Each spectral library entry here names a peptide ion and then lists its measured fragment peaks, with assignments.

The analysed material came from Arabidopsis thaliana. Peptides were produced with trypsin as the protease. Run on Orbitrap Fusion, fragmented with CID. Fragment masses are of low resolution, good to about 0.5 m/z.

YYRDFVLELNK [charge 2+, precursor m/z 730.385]
261.19, 218 [y2] | 374.20, 252 [y3]
483.25, 113 [b3] | 503.09, 109
503.45, 105 [y4] | 529.66, 133
560.12, 104 | 566.37, 127
567.33, 230 | 598.27, 145 [b4]
616.14, 407 [y5] | 616.91, 331
632.95, 108 | 642.77, 120
646.33, 105 | 647.65, 106
654.38, 110 | 673.94, 213
688.45, 141 | 693.77, 126
695.46, 173 | 697.97, 285
699.90, 109 | 703.48, 132
704.03, 314 | 708.08, 252
708.61, 158 | 709.16, 294
711.79, 200 | 712.34, 236
712.88, 564 | 713.42, 215
713.86, 234 | 715.01, 174
716.90, 164 | 718.55, 432
720.31, 105 | 720.85, 144
721.35, 545 [p-H2O^2] | 721.85, 490
722.32, 125 | 758.81, 113
788.53, 120 | 794.45, 156
811.45, 118 | 820.66, 151
822.55, 142 | 822.95, 152
823.49, 107 | 844.54, 419 [b6]
862.59, 230 [y7] | 878.94, 204
929.60, 104 | 957.41, 373 [b7]
957.84, 162 | 958.22, 174
958.61, 154 | 1086.63, 1000 [b8]
1087.67, 402 [b8 iso1] | 1199.68, 694 [b9]
1200.25, 125 | 1200.76, 152
1313.88, 215 [b10] | 1314.61, 299
Posterior probability: 99%

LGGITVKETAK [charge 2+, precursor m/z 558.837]
228.05, 74 [b3] | 291.12, 86
313.28, 279 [a4] | 319.48, 68
341.16, 79 [b4] | 355.27, 61
402.20, 59 | 430.20, 63 [y4-H2O]
444.27, 111 | 444.99, 456
445.31, 133 [y8^2] | 445.62, 100
448.09, 78 | 449.12, 72
452.84, 110 | 458.29, 79
464.96, 100 [y9-H2O^2] | 473.82, 348 [y9^2]
474.44, 107 | 488.61, 57
496.39, 59 | 502.09, 259
502.46, 465 [y10^2] | 505.08, 74
506.86, 115 | 508.60, 57
513.46, 60 [a6] | 519.28, 62
522.92, 188 | 523.40, 105 [b6-H2O]
524.42, 64 | 527.37, 120
528.56, 74 | 529.51, 65
533.28, 71 | 533.71, 57
536.45, 85 | 536.90, 81
537.27, 79 | 538.89, 57
539.99, 432 | 540.79, 1000
541.42, 391 [b6] | 542.05, 281
547.04, 106 | 547.77, 177
549.30, 183 | 549.84, 759 [p-H2O^2]
550.40, 511 | 550.82, 172
552.31, 171 | 576.22, 196 [y5]
588.38, 83 | 657.27, 91
675.40, 225 [y6] | 676.60, 69 [y6 iso1]
688.54, 75 | 699.48, 78
776.52, 925 [y7] | 777.13, 67
777.59, 216 | 798.51, 112 [b8]
946.53, 63 [y9] | 970.44, 99 [b10]
Posterior probability: 99%

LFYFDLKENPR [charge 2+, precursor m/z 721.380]
480.11, 122 | 515.10, 115 [y4]
555.19, 115 | 565.25, 137
571.85, 193 | 584.88, 172
586.33, 121 | 586.79, 125
589.97, 207 | 591.25, 454 [y9^2]
606.84, 265 | 607.91, 359
608.28, 135 | 611.88, 107
615.30, 118 | 626.88, 113
631.34, 205 | 644.88, 162
654.79, 156 | 655.81, 136
664.69, 394 [y10^2] | 665.19, 177
679.79, 334 | 680.29, 215
685.93, 280 | 686.36, 212 [b5]
686.72, 163 | 687.06, 133
692.36, 144 | 692.68, 200
694.78, 255 | 695.10, 295
698.83, 271 | 699.35, 323
700.37, 116 | 700.90, 124
701.53, 184 | 703.03, 315
703.48, 213 | 703.97, 1000
704.48, 313 | 705.03, 236
706.03, 123 | 707.36, 157
708.14, 148 | 708.81, 232
709.91, 180 | 710.68, 126
711.46, 397 | 711.98, 138
712.50, 644 [p-H2O^2] | 712.92, 316
759.99, 103 | 799.08, 112
848.61, 212 | 855.48, 120
861.46, 162 | 871.55, 191 [y7]
879.03, 172 | 892.35, 103
901.21, 106 | 918.10, 121
1018.59, 182 [y8] | 1181.73, 165 [y9]
Posterior probability: 99%